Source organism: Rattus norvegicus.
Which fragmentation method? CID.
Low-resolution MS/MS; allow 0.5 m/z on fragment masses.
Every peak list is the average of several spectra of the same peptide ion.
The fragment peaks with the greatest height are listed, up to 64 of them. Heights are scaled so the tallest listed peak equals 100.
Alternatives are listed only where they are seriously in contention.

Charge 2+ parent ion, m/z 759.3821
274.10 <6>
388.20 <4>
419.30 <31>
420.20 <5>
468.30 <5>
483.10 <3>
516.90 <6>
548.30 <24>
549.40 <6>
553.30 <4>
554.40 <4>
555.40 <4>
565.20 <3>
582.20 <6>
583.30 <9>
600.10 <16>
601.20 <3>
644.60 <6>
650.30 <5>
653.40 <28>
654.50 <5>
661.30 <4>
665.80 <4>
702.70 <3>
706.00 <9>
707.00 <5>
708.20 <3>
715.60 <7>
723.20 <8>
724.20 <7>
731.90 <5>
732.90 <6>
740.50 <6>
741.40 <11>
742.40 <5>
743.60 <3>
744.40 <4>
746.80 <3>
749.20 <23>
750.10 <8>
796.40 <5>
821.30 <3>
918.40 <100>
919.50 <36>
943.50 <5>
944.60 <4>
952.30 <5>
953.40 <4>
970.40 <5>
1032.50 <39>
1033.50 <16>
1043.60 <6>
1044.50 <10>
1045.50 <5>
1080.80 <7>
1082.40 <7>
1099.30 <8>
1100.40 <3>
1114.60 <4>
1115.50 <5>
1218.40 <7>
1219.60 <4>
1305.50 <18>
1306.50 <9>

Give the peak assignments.
419.30 is y3 +PFR | 548.30 is y4 +E | 661.30 is y5 +L | 821.30 is y6 +C[Carbamidomethyl] | 918.40 is y7 +P | 1032.50 is y8 +N | 1218.40 is y9 +W | 1305.50 is y10 +S | 653.40 is y10++ | 600.10 is b5 | 970.40 is b8 +PC[Carbamidomethyl]L | 1099.30 is b9 +E | 468.30 is b4-H2O | 582.20 is b5-H2O | 583.30 is b5-NH3 | 952.30 is b8-H2O | 1082.40 is b9-NH3 | 420.20 is y3 iso1 | 549.40 is y4 iso1 | 601.20 is b5 iso1 | 919.50 is y7 iso1 | 1033.50 is y8 iso1 | 1100.40 is b9 iso1 | 1219.60 is y9 iso1 | 1306.50 is y10 iso1

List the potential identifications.
LVSWNPC[Carbamidomethyl]LEPFR, probability 99%

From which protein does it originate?
Biotinidase (Btd, Q5FVF9), residues 115 to 126.

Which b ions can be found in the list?
b5, b8 and b9.

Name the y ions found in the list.
y3, y4, y5, y6, y7, y8, y9 and y10.

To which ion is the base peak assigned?
The signal at m/z 918.40 corresponds to y7, namely the last 7 residues (PCLEPFR), charge 1+.